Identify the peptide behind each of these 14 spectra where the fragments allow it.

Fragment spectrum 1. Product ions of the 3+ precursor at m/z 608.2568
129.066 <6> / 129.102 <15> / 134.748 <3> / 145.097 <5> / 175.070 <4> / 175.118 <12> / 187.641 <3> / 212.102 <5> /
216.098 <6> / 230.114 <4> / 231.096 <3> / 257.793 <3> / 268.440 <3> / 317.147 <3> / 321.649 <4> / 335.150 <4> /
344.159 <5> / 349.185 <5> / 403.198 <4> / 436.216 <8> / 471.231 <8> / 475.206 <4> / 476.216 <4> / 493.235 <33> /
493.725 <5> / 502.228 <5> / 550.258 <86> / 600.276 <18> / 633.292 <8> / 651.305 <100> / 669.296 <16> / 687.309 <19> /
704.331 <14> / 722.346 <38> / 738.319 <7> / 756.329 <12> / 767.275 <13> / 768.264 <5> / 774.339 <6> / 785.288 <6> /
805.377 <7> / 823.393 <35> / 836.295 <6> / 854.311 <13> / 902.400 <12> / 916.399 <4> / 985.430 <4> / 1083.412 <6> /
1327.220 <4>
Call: SRTGS(ph)ESSQTATGGSSSR
How sure: toss-up
Could also be: SRT(ph)GSESSQTATGGSSSR [long shot]; S(ph)RTGSESSQTATGGSSSR [long shot]
These differ only in where the modification sits.
Ion assignments, taking the likeliest candidate: SS internal = 175.070; y1 = 175.118; QT-H2O internal = 212.102; SQ internal = 216.098; QT internal = 230.114; y7-H2O²⁺ = 317.147; b7-H3PO4²⁺ = 344.159; y3 = 349.185; y9-H2O²⁺ = 403.198; y4 = 436.216; b5-H3PO4 = 471.231; y5 = 493.235; b10-H3PO4²⁺ = 502.228; y6 = 550.258; b6-H3PO4 = 600.276; y7-H2O = 633.292; y7 = 651.305; b7-H3PO4 = 687.309; y8-H2O = 704.331; y8 = 722.346; b7-H2O = 767.275; b7-NH3 = 768.264; b8-H3PO4 = 774.339; b7 = 785.288; y9-H2O = 805.377; y9 = 823.393; b8-H2O = 854.311; b9-H3PO4 = 902.400; b10-H2O = 1083.412

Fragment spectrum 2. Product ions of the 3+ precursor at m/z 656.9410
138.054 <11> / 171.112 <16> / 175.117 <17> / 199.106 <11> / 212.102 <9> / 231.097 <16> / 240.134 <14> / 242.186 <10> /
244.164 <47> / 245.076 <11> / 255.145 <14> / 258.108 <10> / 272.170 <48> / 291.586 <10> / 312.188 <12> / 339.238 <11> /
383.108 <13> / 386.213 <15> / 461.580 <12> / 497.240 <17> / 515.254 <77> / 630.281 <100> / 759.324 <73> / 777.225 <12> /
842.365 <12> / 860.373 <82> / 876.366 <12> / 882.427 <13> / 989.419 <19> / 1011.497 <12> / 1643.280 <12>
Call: TPIKS(ph)EDEETEDENPR
How sure: likely
Could also be: T(ph)PIKSEDEETEDENPR [long shot]
These differ only in where the modification sits.
Ion assignments, taking the likeliest candidate: a2 = 171.112; y1 = 175.117; b2 = 199.106; NP internal = 212.102; ET internal = 231.097; IK internal = 242.186; ED internal = 245.076; y2-NH3 = 255.145; y2 = 272.170; b3 = 312.188; PIK internal = 339.238; y3 = 386.213; y4-H2O = 497.240; y4 = 515.254; y5 = 630.281; y6 = 759.324; y7-H2O = 842.365; y7 = 860.373; b8-H3PO4 = 882.427; y8 = 989.419

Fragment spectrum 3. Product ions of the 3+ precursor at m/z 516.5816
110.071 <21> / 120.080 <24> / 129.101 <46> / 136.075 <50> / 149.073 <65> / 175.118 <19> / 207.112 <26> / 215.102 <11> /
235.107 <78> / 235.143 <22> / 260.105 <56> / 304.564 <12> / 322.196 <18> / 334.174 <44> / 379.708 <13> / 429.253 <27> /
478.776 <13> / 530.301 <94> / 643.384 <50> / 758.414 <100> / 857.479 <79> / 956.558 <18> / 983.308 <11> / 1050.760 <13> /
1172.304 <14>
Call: MQAYVVDITGKS(ph)R
How sure: likely
Could also be: MQAYVVDIT(ph)GKSR [long shot]
These differ only in where the modification sits.
Ion assignments, taking the likeliest candidate: immonium Y = 136.075; y1 = 175.118; AY-CO internal = 207.112; VD internal = 215.102; AY internal = 235.107; b2 = 260.105; y6-H3PO4²⁺ = 322.196; AYV internal = 334.174; y7-H3PO4²⁺ = 379.708; y4-H3PO4 = 429.253; y9-H3PO4²⁺ = 478.776; y5-H3PO4 = 530.301; y6-H3PO4 = 643.384; y7-H3PO4 = 758.414; y8-H3PO4 = 857.479; y9-H3PO4 = 956.558

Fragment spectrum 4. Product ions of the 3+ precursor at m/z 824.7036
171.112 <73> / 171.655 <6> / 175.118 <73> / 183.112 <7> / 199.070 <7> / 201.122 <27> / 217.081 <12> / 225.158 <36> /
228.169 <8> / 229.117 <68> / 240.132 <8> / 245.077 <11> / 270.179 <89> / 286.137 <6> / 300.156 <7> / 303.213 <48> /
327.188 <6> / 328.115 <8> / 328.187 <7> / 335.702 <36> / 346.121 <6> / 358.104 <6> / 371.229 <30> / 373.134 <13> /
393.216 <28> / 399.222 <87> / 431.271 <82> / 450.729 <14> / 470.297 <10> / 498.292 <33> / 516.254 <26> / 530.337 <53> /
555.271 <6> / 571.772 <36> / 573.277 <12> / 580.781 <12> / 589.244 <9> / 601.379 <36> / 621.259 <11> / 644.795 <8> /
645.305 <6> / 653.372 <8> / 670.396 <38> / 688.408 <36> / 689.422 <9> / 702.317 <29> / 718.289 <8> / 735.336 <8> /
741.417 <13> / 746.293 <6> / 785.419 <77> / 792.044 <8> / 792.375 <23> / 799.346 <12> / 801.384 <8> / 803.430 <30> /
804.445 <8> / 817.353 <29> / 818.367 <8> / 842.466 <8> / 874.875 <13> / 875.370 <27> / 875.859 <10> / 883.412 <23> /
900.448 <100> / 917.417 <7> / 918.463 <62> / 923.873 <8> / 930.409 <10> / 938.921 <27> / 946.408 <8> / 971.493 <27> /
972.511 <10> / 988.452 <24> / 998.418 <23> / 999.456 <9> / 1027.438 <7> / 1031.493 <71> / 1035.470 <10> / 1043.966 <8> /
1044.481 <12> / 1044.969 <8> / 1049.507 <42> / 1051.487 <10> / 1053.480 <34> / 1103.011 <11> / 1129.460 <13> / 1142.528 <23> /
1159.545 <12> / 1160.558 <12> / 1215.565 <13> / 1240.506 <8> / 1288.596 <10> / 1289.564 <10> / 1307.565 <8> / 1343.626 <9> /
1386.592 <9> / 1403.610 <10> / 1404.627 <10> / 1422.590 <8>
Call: GLVEVKDTEDEQMDDS(ph)AVQKR
How sure: near certain
Could also be: nothing close
Mods: phosphorylation on S16
Matched intensity: 72%
Bond coverage: 18 of 20
Ion assignments: b2 = 171.112; y1 = 175.118; DT-H2O internal = 199.070; VE-CO internal = 201.122; DT internal = 217.081; VK internal = 228.169; VE internal = 229.117; ED internal = 245.077; b3 = 270.179; y2 = 303.213; DTE-H2O internal = 328.115; VEV internal = 328.187; y6-H3PO4²⁺ = 335.702; DTE internal = 346.121; a4 = 371.229; DEQ internal = 373.134; y7-H3PO4²⁺ = 393.216; b4 = 399.222; y3 = 431.271; y8-H3PO4²⁺ = 450.729; a5 = 470.297; b5 = 498.292; y9-H3PO4²⁺ = 516.254; y4 = 530.337; y5 = 601.379; y11-H3PO4²⁺ = 644.795; y11-H3PO4²⁺ isotope = 645.305; y6-H3PO4 = 670.396; y12-H3PO4²⁺ = 702.317; b7 = 741.417; y7-H3PO4 = 785.419; precursor-H3PO4³⁺ = 792.044; y14-H3PO4²⁺ = 817.353; b8 = 842.466; y15-H3PO4²⁺ = 874.875; y15-H3PO4²⁺ isotope = 875.370; y15-H3PO4²⁺ 2nd isotope = 875.859; y7 = 883.412; y8-H3PO4 = 900.448; y15²⁺ = 923.873; y16-H3PO4²⁺ = 938.921; b9 = 971.493; b9 isotope = 972.511; y17-H3PO4²⁺ = 988.452; y8 = 998.418; y9-H3PO4 = 1031.493; y9 = 1129.460; y10-H3PO4 = 1159.545; y10-H3PO4 isotope = 1160.558; b11 = 1215.565; y10-NH3 = 1240.506; y11-H3PO4 = 1288.596; b12 = 1343.626; y11 = 1386.592; y12-H3PO4 = 1403.610; y12-H3PO4 isotope = 1404.627

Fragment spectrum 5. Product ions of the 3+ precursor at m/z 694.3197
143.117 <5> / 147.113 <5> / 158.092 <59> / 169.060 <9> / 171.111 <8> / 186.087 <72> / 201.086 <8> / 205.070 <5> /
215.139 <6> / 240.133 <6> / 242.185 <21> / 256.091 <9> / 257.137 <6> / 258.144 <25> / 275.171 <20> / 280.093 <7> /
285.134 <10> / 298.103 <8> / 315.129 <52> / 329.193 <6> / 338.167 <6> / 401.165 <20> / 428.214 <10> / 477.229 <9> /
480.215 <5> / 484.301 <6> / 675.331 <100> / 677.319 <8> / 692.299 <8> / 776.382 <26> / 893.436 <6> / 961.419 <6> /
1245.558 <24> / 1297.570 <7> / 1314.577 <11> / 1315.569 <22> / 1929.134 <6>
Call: NAEILKS(ph)PENETPTSDQK
How sure: near certain
Could also be: nothing close
Mods: phosphorylation on S7
Matched intensity: 77%
Bond coverage: 9 of 17
Ion assignments: y1 = 147.113; a2 = 158.092; b2-NH3 = 169.060; b2 = 186.087; AE internal = 201.086; LK internal = 242.185; y2-NH3 = 258.144; y2 = 275.171; b3-NH3 = 298.103; b3 = 315.129; y6²⁺ = 338.167; PTSD internal = 401.165; b4 = 428.214; y4 = 477.229; y6 = 675.331; y7 = 776.382; y11 = 1245.558; y12-H3PO4 = 1314.577

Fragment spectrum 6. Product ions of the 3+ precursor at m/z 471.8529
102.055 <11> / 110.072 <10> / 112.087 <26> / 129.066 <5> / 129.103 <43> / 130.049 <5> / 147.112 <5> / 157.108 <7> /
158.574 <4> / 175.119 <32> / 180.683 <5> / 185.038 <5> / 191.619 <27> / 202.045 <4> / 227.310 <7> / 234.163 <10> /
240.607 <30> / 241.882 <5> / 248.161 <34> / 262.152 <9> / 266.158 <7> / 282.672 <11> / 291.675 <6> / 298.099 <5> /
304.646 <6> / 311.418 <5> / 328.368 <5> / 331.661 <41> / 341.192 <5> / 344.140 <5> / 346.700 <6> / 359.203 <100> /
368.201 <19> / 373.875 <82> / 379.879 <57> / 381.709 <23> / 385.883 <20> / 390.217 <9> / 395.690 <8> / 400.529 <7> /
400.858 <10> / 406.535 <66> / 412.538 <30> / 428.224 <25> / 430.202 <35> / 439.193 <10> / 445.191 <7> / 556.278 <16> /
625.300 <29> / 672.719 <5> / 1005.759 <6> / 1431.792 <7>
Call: RRS(ph)LS(ph)QS(ph)PSR
How sure: near certain
Could also be: nothing close
Mods: phosphorylation on S3, phosphorylation on S5 and phosphorylation on S7
Matched intensity: 39%
Bond coverage: 5 of 9
Ion assignments: immonium R-NH3 = 112.087; b2²⁺ = 157.108; y1 = 175.119; b3-H3PO4²⁺ = 191.619; b3²⁺ = 240.607; b4-H3PO4²⁺ = 248.161; y2 = 262.152; b5-H3PO4²⁺ = 331.661; y3-H2O = 341.192; y3 = 359.203; b6-H3PO4²⁺ = 395.690; y4-H3PO4 = 428.224; precursor-H3PO4³⁺ = 439.193; y5-H3PO4 = 556.278

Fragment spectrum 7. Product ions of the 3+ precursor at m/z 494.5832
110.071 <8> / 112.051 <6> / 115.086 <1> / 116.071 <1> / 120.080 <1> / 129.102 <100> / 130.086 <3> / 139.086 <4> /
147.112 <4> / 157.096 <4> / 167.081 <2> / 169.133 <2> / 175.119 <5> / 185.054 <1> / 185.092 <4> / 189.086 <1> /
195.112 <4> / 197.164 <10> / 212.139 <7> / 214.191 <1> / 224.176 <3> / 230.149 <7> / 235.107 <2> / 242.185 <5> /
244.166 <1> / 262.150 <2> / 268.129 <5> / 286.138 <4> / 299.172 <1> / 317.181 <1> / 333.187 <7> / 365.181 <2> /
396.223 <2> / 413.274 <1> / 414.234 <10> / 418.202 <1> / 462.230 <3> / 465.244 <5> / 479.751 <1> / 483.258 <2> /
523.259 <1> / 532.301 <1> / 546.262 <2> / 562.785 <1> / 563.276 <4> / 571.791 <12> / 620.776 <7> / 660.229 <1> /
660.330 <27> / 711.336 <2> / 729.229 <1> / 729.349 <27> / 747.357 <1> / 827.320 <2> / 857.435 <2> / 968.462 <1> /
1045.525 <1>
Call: KIPSTKS(ph)PTEASR
How sure: near certain
Could also be: nothing close
Mods: phosphorylation on S7
Matched intensity: 41%
Bond coverage: 8 of 12
Ion assignments: y1 = 175.119; a2 = 214.191; b2-H2O = 224.176; b2 = 242.185; y2 = 262.150; PST-H2O internal = 268.129; PST internal = 286.138; STK-H2O internal = 299.172; STK internal = 317.181; y3 = 333.187; y7-H3PO4²⁺ = 365.181; PSTK internal = 414.234; y4 = 462.230; y9-H3PO4²⁺ = 479.751; y10-H3PO4²⁺ = 523.259; y5 = 563.276; y11-H3PO4²⁺ = 571.791; y11²⁺ = 620.776; y6 = 660.330; y7-H3PO4 = 729.349; y7 = 827.320; y8-H3PO4 = 857.435; y10-H3PO4 = 1045.525

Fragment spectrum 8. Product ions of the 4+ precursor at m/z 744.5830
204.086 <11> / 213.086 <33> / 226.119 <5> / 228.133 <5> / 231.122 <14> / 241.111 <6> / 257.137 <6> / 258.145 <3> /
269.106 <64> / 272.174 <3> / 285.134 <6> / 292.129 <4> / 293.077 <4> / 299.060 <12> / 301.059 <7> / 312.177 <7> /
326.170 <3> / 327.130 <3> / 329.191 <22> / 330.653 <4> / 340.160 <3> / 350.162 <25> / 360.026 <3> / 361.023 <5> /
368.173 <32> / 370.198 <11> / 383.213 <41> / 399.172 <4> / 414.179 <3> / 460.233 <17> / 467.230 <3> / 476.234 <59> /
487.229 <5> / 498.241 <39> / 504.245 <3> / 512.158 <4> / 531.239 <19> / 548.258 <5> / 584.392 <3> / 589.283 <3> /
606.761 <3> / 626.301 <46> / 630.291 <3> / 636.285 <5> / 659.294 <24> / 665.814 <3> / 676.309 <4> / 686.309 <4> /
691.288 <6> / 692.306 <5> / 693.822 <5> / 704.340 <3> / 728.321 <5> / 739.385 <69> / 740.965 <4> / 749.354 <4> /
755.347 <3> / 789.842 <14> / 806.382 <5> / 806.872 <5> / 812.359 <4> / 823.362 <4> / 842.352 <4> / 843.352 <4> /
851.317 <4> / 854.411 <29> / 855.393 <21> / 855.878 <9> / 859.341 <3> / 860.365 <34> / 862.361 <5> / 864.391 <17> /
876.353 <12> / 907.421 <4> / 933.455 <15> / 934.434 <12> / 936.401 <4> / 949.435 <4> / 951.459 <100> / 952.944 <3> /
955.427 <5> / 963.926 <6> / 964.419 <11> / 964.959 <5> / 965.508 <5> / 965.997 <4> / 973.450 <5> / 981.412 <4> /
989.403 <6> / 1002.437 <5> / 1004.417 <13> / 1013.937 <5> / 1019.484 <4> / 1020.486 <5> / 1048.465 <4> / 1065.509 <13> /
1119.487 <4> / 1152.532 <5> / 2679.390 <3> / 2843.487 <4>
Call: HMVYQSNLGMRS(ph)PQNSNPDIQDAHR
How sure: near certain
Could also be: nothing close
Mods: phosphorylation on S12
Matched intensity: 68%
Bond coverage: 15 of 24
Ion assignments: PD internal = 213.086; PQ internal = 226.119; NL internal = 228.133; a2 = 241.111; b2 = 269.106; YQ internal = 292.129; y2 = 312.177; PDI internal = 326.170; NPD internal = 327.130; PQN internal = 340.160; b3-H2O = 350.162; b3 = 368.173; y6²⁺ = 370.198; y3 = 383.213; y8-H2O²⁺ = 467.230; y8²⁺ = 476.234; b8²⁺ = 487.229; y4 = 498.241; b4 = 531.239; y5 = 626.301; b5 = 659.294; b12-H3PO4²⁺ = 693.822; b6-H2O = 728.321; y6 = 739.385; b14-H3PO4²⁺ = 806.382; b14-H3PO4²⁺ isotope = 806.872; b7-H2O = 842.352; b7-NH3 = 843.352; y7 = 854.411; b7 = 860.365; y8-H2O = 933.455; y8 = 951.459; y17-H3PO4²⁺ = 952.944; b8-H2O = 955.427; b17-H3PO4²⁺ = 963.926; y16-H2O²⁺ = 964.419; b8 = 973.450; b17-NH3²⁺ = 1004.417; y9-NH3 = 1048.465; y9 = 1065.509; y10 = 1152.532

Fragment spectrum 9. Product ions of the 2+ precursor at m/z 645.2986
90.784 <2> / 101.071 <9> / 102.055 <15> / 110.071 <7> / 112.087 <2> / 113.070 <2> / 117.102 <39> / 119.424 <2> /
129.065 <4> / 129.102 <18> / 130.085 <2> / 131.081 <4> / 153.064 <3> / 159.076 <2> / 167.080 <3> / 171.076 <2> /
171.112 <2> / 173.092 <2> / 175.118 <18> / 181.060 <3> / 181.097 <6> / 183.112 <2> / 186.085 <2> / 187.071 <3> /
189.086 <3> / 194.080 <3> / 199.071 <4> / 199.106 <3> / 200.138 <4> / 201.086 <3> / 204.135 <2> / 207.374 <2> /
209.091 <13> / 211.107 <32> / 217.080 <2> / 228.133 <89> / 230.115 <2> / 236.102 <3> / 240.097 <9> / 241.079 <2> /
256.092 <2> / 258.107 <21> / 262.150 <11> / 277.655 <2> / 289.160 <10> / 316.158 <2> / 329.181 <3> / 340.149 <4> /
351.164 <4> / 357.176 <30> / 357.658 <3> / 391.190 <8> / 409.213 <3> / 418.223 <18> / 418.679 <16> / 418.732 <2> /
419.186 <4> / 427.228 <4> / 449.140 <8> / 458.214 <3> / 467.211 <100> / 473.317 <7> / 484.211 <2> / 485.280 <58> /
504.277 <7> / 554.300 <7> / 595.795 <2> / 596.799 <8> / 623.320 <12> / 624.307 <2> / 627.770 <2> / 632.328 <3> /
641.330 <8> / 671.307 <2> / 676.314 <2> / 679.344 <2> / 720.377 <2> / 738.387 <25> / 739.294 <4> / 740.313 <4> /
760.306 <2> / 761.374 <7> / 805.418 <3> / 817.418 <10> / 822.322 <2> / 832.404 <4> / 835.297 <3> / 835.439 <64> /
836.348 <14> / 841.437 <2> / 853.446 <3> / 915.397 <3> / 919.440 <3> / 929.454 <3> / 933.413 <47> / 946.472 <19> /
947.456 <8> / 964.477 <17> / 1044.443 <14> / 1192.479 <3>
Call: VQEPPSS(ph)PVNR
How sure: near certain
Could also be: nothing close
Mods: phosphorylation on S7
Matched intensity: 65%
Bond coverage: 6 of 10
Ion assignments: immonium Q = 101.071; immonium E = 102.055; immonium R-NH3 = 112.087; y1 = 175.118; a2 = 200.138; b2-NH3 = 211.107; b2 = 228.133; QE-CO internal = 230.115; QE-H2O internal = 240.097; QE internal = 258.107; y5-H3PO4²⁺ = 277.655; y2 = 289.160; a3 = 329.181; b3-NH3 = 340.149; b3 = 357.176; y8-H3PO4²⁺ = 418.223; y7²⁺ = 418.679; y8-H3PO4²⁺ isotope = 418.732; y7²⁺ isotope = 419.186; PPSS(ph) internal = 449.140; y8²⁺ = 467.211; y4 = 485.280; y5-H3PO4 = 554.300; y6-H3PO4 = 641.330; y7-H3PO4 = 738.387; y8-H3PO4 = 835.439; y8-H2O = 915.397; y8 = 933.413; y9-H3PO4 = 964.477; y9-H2O = 1044.443

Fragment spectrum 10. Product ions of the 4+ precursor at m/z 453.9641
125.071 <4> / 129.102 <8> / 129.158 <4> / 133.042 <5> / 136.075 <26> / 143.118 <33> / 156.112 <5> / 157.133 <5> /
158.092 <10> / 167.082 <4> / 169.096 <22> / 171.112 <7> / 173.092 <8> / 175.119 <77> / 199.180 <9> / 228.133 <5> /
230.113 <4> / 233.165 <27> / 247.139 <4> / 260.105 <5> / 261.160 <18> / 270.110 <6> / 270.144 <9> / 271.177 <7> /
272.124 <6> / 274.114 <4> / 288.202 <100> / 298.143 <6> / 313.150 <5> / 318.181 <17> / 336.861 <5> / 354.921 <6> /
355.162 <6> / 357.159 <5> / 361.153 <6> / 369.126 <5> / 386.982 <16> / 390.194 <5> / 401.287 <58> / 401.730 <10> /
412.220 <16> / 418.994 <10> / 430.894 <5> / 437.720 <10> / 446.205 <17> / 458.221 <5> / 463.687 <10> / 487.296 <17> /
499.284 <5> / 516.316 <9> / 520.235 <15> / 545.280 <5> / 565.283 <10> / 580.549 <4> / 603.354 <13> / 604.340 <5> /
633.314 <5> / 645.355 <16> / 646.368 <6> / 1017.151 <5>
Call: no reliable match

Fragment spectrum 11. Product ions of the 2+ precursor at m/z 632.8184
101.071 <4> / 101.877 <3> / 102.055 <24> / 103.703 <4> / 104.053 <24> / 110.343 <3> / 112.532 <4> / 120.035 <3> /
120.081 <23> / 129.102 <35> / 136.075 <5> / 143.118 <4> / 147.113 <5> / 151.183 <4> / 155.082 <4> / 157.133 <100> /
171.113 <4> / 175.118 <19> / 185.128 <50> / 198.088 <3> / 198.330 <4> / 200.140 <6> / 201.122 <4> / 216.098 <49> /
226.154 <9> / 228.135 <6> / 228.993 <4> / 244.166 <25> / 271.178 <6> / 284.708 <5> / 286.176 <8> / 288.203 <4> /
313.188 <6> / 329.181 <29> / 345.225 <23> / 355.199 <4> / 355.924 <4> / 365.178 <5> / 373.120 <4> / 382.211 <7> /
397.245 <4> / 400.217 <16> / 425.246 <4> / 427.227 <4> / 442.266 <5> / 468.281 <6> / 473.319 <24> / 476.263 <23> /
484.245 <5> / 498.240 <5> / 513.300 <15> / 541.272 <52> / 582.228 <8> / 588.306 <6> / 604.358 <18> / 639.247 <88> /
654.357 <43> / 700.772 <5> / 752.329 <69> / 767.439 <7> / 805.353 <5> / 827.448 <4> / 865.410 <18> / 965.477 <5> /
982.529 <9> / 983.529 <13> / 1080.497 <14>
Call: AITNLLGGNS(ph)PK
How sure: near certain
Could also be: nothing close
Mods: phosphorylation on S10
Matched intensity: 69%
Bond coverage: 8 of 11
Ion assignments: y1-H2O = 129.102; LG-CO internal = 143.118; y1 = 147.113; a2 = 157.133; LG internal = 171.113; b2 = 185.128; TN-H2O internal = 198.088; NL-CO internal = 200.140; TN internal = 216.098; y2-H2O = 226.154; NL internal = 228.135; y2 = 244.166; b3 = 286.176; y3-H3PO4 = 313.188; ITN internal = 329.181; b4-H2O = 382.211; b4 = 400.217; y4-H3PO4 = 427.227; ITNL internal = 442.266; y5-H3PO4 = 484.245; b5 = 513.300; y6-H3PO4 = 541.272; y5 = 582.228; y6 = 639.247; y7-H3PO4 = 654.357; y7 = 752.329; y8-H3PO4 = 767.439; y8 = 865.410; y10-H3PO4 = 982.529; y10 = 1080.497

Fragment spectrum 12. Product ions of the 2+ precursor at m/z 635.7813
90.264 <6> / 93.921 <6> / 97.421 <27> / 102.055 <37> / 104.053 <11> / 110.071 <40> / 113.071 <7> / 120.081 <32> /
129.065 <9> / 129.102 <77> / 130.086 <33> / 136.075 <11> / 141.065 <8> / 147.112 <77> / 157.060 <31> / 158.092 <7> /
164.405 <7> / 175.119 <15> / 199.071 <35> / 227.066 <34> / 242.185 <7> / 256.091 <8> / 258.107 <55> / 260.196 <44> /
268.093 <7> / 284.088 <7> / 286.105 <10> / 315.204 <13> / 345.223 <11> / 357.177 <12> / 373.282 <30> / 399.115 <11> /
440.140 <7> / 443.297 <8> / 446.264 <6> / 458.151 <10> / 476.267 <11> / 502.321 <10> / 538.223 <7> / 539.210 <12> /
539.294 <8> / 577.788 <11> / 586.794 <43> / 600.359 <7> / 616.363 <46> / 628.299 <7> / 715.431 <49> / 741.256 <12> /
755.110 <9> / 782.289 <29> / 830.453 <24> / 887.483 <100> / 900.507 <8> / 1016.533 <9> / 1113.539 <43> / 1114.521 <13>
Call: SS(ph)EGDVNELLK
How sure: toss-up
Could also be: S(ph)SEGDVNELLK [toss-up]
These differ only in where the modification sits.
Ion assignments, taking the likeliest candidate: immonium E = 102.055; y1-H2O = 129.102; y1-NH3 = 130.086; y1 = 147.112; b2-H3PO4 = 157.060; y2-H2O = 242.185; y2 = 260.196; b3-H3PO4 = 286.105; NEL internal = 357.177; y3 = 373.282; b5-H3PO4 = 458.151; y4 = 502.321; precursor-H3PO4²⁺ = 586.794; y5 = 616.363; y6 = 715.431; y7 = 830.453; y8 = 887.483

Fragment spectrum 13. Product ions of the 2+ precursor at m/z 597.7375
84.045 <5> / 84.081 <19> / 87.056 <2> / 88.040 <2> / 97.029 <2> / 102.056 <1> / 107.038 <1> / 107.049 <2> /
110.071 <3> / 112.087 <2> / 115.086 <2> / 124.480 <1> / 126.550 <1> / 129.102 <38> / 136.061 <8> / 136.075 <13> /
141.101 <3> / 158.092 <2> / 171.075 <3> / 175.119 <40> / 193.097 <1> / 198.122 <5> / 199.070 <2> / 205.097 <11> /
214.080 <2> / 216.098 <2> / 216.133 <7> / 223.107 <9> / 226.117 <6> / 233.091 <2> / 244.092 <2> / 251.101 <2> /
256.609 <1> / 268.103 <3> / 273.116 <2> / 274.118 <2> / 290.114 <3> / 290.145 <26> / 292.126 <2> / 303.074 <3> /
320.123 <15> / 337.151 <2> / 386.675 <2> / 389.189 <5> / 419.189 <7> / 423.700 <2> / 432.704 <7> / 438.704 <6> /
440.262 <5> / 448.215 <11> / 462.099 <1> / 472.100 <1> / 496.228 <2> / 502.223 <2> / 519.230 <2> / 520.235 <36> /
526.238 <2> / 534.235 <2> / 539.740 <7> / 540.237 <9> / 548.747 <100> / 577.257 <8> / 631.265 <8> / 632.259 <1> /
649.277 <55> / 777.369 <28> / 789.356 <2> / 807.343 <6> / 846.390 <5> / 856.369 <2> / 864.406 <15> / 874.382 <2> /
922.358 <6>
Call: S(ph)YSKETEDR
How sure: very likely
Could also be: SYS(ph)KETEDR [long shot]
These differ only in where the modification sits.
Mods: phosphorylation on S1
Matched intensity: 74%
Bond coverage: 7 of 8
Ion assignments, taking the likeliest candidate: immonium E-H2O = 84.045; immonium K-NH3 = 84.081; immonium D = 88.040; immonium E = 102.056; immonium R-NH3 = 112.087; immonium Y = 136.075; y1-NH3 = 158.092; y1 = 175.119; SK-H2O internal = 198.122; SK internal = 216.133; YS-CO internal = 223.107; b2-H3PO4 = 233.091; YS internal = 251.101; y2-NH3 = 273.116; y2 = 290.145; a2 = 303.074; b3-H3PO4 = 320.123; y6²⁺ = 389.189; y3 = 419.189; y7-H2O²⁺ = 423.700; y7²⁺ = 432.704; b4-H3PO4 = 448.215; y4-H2O = 502.223; y4 = 520.235; precursor-H3PO4²⁺ = 548.747; b5-H3PO4 = 577.257; y5-H2O = 631.265; y5-H2O isotope = 632.259; y5 = 649.277; y6 = 777.369; b7-H3PO4 = 807.343; y7-H2O = 846.390; y7 = 864.406

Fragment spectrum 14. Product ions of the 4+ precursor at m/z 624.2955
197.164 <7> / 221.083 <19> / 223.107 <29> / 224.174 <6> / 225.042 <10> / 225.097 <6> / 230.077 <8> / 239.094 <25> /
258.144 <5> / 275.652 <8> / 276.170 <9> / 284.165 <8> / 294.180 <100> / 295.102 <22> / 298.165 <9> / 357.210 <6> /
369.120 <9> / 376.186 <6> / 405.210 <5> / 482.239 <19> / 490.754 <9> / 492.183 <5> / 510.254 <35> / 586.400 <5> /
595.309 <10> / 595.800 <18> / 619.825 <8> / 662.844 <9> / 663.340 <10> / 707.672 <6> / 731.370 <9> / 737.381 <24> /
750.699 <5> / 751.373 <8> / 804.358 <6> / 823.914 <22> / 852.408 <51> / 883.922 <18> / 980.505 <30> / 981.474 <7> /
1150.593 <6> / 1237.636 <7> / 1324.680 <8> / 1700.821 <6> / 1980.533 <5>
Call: KIDTHSS(ph)PSHSSAVKDNLSEFK
How sure: likely
Could also be: KIDTHS(ph)SPSHSSAVKDNLSEFK [long shot]
These differ only in where the modification sits.
Ion assignments, taking the likeliest candidate: b2-H2O = 224.174; HS internal = 225.097; DN internal = 230.077; SAV internal = 258.144; y2-H2O = 276.170; y2 = 294.180; b5²⁺ = 298.165; b3 = 357.210; b7-H3PO4²⁺ = 376.186; y3-H2O = 405.210; y8-NH3²⁺ = 482.239; y8²⁺ = 490.754; y4 = 510.254; b5 = 595.309; y12²⁺ = 662.844; y12²⁺ isotope = 663.340; y13²⁺ = 731.370; y6 = 737.381; b7-H3PO4 = 751.373; y7 = 852.408; y8 = 980.505; y10 = 1150.593; y11 = 1237.636; y12 = 1324.680

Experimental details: Origin (species): Xenopus tropicalis. The instrument in this experiment was LTQ Orbitrap Elite.